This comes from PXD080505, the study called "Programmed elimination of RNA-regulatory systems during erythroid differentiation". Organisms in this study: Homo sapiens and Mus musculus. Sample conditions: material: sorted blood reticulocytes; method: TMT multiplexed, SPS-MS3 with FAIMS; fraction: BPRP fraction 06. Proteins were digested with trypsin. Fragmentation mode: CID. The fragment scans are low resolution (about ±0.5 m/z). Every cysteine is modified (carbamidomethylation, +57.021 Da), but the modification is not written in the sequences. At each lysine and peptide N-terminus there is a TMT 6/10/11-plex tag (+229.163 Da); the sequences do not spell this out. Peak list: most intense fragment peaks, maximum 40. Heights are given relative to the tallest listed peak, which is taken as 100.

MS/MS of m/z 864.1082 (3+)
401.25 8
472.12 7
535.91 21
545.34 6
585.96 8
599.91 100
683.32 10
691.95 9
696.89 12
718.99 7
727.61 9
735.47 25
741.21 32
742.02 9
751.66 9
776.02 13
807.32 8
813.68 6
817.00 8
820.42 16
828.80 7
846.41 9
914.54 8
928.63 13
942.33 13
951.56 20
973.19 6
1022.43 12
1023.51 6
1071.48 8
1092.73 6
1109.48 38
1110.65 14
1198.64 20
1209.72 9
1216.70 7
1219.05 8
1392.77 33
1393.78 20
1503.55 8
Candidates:
- REEGQLQQPSVSASEGTGLMTR 90%
Modified residues: only the fixed ones | Calculated monoisotopic mass: 2589.3020 Da | Share of listed intensity explained: 78% | Bonds covered: 9 of 21 | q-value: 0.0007 | Source protein: HECT-type E3 ubiquitin transferase (Herc1, E9PZP8) | Protein positions: 1467-1488 | Taxon: Mus musculus | Observed mass: 2589.303 Da
Assigned peaks:
401.25 8 n/a
472.12 7 b(6)^2
535.91 21 b(7)^2
545.34 6 n/a
585.96 8 n/a
599.91 100 b(8)^2
683.32 10 b(4)-H2O
691.95 9 b(10)^2
696.89 12 y(14)^2
718.99 7 n/a
727.61 9 n/a
735.47 25 y(7)
741.21 32 b(11)^2
742.02 9 n/a
751.66 9 n/a
776.02 13 b(12)-H2O^2
807.32 8 n/a
813.68 6 n/a
817.00 8 n/a
820.42 16 b(13)^2
828.80 7 n/a
846.41 9 y(8)-H2O
914.54 8 a(6)
928.63 13 b(15)^2
942.33 13 b(6)
951.56 20 y(9)
973.19 6 n/a
1022.43 12 y(10)
1023.51 6 y(10) iso1
1071.48 8 n/a
1092.73 6 b(19)^2
1109.48 38 y(11)
1110.65 14 y(11) iso1
1198.64 20 b(8)
1209.72 9 n/a
1216.70 7 n/a
1219.05 8 n/a
1392.77 33 y(14)
1393.78 20 y(14) iso1
1503.55 8 n/a